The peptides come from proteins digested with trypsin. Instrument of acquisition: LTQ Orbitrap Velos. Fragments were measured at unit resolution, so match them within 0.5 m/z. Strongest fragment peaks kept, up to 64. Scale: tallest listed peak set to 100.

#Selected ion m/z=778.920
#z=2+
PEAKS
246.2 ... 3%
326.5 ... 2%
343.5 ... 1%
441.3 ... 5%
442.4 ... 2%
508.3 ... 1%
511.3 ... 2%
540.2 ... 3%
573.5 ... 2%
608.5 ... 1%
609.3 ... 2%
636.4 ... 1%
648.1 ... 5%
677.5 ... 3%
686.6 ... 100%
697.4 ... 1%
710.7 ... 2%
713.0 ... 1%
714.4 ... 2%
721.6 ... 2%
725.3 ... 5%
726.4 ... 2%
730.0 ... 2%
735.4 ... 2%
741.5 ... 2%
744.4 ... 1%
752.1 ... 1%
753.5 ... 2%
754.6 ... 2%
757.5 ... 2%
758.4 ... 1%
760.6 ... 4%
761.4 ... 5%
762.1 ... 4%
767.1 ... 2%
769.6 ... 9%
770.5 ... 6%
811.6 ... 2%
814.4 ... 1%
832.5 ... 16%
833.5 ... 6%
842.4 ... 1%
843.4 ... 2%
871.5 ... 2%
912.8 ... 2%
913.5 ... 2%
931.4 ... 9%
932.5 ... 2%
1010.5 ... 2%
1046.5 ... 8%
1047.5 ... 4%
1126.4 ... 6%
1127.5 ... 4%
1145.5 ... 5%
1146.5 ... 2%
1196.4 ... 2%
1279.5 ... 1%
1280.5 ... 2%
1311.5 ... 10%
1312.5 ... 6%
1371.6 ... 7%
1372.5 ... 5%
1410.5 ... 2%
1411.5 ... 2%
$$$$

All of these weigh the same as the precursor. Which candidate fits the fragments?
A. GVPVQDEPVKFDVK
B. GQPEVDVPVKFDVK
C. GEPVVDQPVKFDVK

The answer is B. How many b and y ions match? 9 for A, 16 for B and 9 for C.

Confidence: confident
Fragment assignments:
246.2,y2
832.5,y7
931.4,y8
1046.5,y9
1145.5,y10
573.5,y10²⁺
1371.6,y12
686.6,y12²⁺
725.3,b7
1196.4,b11
1311.5,b12
609.3,b6-NH3
769.6,parent-H2O²⁺
726.4,b7 13C
833.5,y7 13C
932.5,y8 13C
1047.5,y9 13C
1146.5,y10 13C
1312.5,b12 13C
1372.5,y12 13C